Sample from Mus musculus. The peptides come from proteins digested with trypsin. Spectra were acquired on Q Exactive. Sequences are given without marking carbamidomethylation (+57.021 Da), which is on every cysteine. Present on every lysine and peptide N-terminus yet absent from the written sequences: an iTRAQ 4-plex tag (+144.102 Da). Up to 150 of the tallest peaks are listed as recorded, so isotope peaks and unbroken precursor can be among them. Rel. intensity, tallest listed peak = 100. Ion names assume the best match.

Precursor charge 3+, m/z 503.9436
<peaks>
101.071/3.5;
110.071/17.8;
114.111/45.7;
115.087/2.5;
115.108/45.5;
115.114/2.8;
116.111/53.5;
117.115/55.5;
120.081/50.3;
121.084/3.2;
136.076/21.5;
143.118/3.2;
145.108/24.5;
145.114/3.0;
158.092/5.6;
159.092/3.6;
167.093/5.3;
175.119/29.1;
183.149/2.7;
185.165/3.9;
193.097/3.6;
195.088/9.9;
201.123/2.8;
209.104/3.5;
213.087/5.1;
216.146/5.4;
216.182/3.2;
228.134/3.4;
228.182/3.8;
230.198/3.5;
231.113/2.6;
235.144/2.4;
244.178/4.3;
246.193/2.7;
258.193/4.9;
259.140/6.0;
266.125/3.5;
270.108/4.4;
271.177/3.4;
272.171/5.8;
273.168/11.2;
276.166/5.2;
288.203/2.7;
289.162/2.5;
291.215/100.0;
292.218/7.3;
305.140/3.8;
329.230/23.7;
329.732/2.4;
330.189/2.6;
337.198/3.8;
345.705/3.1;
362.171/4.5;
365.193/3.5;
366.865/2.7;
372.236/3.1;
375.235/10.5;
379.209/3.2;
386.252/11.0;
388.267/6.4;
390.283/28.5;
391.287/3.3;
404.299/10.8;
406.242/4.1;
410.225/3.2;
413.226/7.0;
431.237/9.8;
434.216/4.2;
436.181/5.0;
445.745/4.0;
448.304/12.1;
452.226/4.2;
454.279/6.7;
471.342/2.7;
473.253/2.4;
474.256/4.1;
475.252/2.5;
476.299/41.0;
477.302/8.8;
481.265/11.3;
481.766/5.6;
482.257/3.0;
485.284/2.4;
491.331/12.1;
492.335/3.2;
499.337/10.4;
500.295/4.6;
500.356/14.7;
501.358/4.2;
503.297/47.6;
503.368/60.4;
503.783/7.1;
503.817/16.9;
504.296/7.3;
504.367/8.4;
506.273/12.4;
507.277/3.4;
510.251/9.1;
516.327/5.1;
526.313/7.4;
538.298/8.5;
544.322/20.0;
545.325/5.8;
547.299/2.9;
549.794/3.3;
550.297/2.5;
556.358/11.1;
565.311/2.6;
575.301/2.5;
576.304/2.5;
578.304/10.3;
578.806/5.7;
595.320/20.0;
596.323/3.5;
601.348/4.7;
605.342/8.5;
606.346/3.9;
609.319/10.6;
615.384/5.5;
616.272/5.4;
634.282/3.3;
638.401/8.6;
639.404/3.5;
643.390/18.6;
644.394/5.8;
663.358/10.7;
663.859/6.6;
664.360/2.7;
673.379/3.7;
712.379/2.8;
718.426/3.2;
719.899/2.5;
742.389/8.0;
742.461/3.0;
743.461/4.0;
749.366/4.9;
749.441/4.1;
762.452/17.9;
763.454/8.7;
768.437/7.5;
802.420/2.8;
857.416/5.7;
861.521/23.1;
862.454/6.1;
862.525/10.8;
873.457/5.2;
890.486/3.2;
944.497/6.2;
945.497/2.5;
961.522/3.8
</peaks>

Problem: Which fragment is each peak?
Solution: 101.071 = immonium Q, 114.111 = tag reporter, 115.108 = tag reporter, 115.114 = tag reporter, 116.111 = tag reporter, 117.115 = tag reporter, 120.081 = immonium F, 121.084 = immonium F 13C, 136.076 = immonium Y, 145.108 = whole tag, 158.092 = y1-NH3, 175.119 = y1, 259.140 = y2-NH3, 270.108 = internal GPD, 273.168 = b1, 276.166 = y2, 289.162 = y5-H2O++, 375.235 = y3, 386.252 = b2, 413.226 = y11+++, 471.342 = a3, 499.337 = b3, 538.298 = y4, 556.358 = b4, 595.320 = y5, 596.323 = y5 13C, 742.389 = y6, 768.437 = b6, 857.416 = y7

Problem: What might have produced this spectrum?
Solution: QLLGPDFGYVTR, confident